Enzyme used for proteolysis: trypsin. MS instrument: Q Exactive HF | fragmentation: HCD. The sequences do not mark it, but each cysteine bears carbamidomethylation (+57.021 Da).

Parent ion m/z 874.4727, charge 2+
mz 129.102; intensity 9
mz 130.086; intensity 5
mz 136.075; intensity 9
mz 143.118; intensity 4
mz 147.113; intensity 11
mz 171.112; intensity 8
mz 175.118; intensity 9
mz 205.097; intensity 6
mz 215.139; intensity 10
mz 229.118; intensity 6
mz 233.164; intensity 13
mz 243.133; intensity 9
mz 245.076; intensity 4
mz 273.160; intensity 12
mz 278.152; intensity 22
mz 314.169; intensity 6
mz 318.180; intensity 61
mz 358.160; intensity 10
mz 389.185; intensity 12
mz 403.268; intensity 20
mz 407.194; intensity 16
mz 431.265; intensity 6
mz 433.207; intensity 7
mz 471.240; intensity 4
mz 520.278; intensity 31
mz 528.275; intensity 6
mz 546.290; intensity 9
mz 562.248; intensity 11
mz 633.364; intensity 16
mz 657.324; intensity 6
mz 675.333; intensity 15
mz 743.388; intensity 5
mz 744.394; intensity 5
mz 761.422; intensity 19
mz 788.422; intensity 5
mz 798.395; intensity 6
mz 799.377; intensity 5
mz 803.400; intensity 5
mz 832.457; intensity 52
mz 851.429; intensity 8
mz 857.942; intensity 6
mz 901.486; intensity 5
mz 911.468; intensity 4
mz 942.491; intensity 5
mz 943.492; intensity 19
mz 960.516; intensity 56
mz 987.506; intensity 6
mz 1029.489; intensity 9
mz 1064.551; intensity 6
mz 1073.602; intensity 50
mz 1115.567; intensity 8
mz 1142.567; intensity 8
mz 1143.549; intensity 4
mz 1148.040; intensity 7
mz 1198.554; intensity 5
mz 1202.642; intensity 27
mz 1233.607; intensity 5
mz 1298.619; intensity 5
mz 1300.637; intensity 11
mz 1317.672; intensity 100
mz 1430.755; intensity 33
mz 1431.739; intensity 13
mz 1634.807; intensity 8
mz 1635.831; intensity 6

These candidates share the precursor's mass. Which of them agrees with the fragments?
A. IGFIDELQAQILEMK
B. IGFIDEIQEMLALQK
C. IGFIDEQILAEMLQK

Best fit: A

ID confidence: 99%
Ion assignments: 129.102: y1-H2O+, 130.086: y1-NH3+, 143.118: a2+, 147.113: y1+, 171.112: b2+, 205.097: internal GF, 215.139: internal EL-CO, 229.118: internal ID, 243.133: internal EL, 245.076: internal DE, 278.152: y2+, 318.180: b3+, 358.160: internal IDE, 389.185: y3-H2O+, 403.268: a4+, 407.194: y3+, 431.265: b4+, 433.207: internal GFID, 520.278: y4+, 528.275: b5-H2O+, 546.290: b5+, 633.364: y5+, 657.324: b6-H2O+, 675.333: b6+, 744.394: y6-NH3+, 761.422: y6+, 788.422: b7+, 832.457: y7+, 943.492: y8-NH3+, 960.516: y8+, 987.506: b9+, 1073.602: y9+, 1115.567: b10+, 1202.642: y10+, 1300.637: y11-NH3+, 1317.672: y11+, 1430.755: y12+